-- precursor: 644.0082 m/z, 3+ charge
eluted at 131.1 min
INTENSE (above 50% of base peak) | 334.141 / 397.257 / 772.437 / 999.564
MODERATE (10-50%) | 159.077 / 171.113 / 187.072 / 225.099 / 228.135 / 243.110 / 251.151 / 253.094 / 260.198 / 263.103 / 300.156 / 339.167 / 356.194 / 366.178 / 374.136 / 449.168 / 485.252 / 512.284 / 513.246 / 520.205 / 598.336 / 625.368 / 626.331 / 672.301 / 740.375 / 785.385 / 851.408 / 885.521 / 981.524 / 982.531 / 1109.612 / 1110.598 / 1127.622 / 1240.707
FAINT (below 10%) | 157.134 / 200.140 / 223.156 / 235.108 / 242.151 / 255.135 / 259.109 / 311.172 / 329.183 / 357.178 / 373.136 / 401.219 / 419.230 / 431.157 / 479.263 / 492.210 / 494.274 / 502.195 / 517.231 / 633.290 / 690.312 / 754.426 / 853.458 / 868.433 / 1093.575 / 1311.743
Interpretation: GLGEFDAIQNIFLDHLK (99%)
Modifications: none
Elemental formula: C89H136N22O26
Share of listed intensity explained: 80%
Backbone bonds with an ion: 13 of 16
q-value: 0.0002
From protein: Cobalt chelatase (CbiK) (cbiK, D5REW9)
Position in protein: 245-261
Protein's organism: Fusobacterium nucleatum
Precursor neutral mass: 1929.003 Da
Residues whose order the peaks leave open: G1-L2, F5-D6, L16-K17
Marked peaks:
772.437: y6
334.141: internal GEF
397.257: y3
999.564: y8
187.072: internal GE
171.113: b2
263.103: internal FD
1110.598: y9-NH3
512.284: y4
1127.622: y9
625.368: y5
366.178: internal LDH
228.135: b3
885.521: y7
251.151: internal HL
513.246: internal FLDH
672.301: b7-H2O
159.077: internal GE-CO
1240.707: y10
253.094: internal DH
260.198: y2
243.110: internal QN
982.531: y8-NH3
356.194: internal IQN
1109.612: y9-H2O
449.168: internal GEFD
300.156: internal LGE
225.099: internal DH-CO
339.167: b4-H2O
785.385: b8-H2O
223.156: internal HL-CO
242.151: internal IQ
754.426: y6-H2O
329.183: a4
1311.743: y11
690.312: b7
357.178: b4
479.263: internal LDHL
235.108: internal FD-CO
200.140: a3
494.274: y4-H2O

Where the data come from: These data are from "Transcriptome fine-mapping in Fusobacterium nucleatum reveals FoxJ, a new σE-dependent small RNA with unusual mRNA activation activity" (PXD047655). Origin (species): Fusobacterium nucleatum subsp. nucleatum ATCC 23726. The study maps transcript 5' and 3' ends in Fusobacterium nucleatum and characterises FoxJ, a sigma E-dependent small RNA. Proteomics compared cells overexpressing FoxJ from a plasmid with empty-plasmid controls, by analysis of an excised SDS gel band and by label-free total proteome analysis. Experimental condition: strain: ATCC 23726; material: cells; genome: NZ_CP028109.1. The proteins had been digested by trypsin. Instrument: Orbitrap Fusion, HCD.